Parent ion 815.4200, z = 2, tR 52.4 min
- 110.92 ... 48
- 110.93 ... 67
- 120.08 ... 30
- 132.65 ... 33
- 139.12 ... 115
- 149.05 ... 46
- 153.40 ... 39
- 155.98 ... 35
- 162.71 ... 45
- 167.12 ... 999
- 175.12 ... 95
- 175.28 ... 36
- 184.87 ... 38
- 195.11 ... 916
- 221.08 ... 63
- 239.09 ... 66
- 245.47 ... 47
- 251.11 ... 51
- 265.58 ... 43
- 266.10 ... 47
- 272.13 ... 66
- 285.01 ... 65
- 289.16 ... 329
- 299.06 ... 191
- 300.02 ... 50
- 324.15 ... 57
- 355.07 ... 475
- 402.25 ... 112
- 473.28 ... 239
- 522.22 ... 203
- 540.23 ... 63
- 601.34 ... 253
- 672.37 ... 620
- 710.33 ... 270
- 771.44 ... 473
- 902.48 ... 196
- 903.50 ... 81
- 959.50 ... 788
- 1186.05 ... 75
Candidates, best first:
1) (+42.01)-GLEESLGMVAQALNR | 0.90
Explained intensity: 60%
Protein: Esterase OVCA2 (OVCA2, Q8WZ82)
Position in protein: 94-108
Protein's organism: Homo sapiens
Measured neutral mass: 1628.825 Da
Peak annotations:
175.12: y1
195.11: b2-H2O
272.13: y2-NH3
289.16: y2
324.15: b3-H2O
402.25: y3
473.28: y4
540.23: b5-H2O
601.34: y5
672.37: y6
710.33: b7-H2O
771.44: y7
902.48: y8
959.50: y9

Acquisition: The analysed material came from Homo sapiens. The digestion used trypsin. Fragmentation was done with HCD.